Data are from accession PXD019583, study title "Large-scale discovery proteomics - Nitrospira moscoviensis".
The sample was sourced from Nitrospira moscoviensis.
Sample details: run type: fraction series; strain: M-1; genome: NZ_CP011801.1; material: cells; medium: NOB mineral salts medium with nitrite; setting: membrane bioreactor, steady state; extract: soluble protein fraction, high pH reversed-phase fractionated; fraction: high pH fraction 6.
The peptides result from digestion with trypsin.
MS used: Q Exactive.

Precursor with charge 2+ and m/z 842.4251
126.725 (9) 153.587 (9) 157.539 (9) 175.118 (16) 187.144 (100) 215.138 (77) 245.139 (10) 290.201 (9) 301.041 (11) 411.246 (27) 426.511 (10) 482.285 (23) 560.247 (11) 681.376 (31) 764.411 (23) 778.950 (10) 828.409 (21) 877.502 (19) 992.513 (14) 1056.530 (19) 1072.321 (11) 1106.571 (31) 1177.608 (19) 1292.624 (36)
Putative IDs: {"TLLDANDLM[Oxidation]AQAHVR": "99%"}
Theoretical neutral mass: 1682.8410 Da
Precursor error: -3.2 ppm
Intensity explained: 80%
Backbone bonds with an ion: 7 of 14
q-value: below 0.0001
Source protein: CBS domain-containing protein (NITMOv2_1775, A0A0K2GB69)
Organism: Nitrospira moscoviensis
Measured neutral mass: 1682.836 Da
Assigned peaks:
187.144: a2
215.138: b2
1292.624: y12-CH4SO
681.376: y6
1106.571: y10-CH4SO
411.246: y3
764.411: y7-CH4SO
482.285: y4
828.409: y7
1177.608: y11-CH4SO
877.502: y8-CH4SO
1056.530: y9
175.118: y1